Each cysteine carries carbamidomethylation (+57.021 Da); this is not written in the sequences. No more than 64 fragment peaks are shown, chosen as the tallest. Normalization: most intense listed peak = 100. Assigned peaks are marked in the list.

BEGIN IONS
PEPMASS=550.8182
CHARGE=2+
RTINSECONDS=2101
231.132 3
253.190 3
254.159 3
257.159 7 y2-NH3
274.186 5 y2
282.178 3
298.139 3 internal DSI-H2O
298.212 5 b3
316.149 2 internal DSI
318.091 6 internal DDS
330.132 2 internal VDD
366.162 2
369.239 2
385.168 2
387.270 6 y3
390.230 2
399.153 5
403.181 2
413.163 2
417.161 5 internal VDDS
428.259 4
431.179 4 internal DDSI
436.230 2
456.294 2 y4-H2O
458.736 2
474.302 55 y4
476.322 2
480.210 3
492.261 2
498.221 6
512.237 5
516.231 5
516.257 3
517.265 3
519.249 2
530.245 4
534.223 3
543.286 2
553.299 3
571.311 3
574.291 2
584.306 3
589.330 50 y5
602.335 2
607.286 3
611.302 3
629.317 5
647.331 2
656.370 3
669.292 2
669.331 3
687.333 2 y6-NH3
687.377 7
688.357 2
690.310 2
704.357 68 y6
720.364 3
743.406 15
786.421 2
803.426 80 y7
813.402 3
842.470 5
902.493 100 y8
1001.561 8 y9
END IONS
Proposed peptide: VVVVDDSIVR (confidence 0.99)
PTMs: none
Molecular formula: C48H85N13O16
Mass error: -1.7 ppm
Bond coverage: 8 of 9
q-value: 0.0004
Neutral mass: 1099.622 Da

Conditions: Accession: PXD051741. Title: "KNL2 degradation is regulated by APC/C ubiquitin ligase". The sample under study is from Arabidopsis thaliana. The protein sample was treated with trypsin for digestion. The peptides were measured on maXis.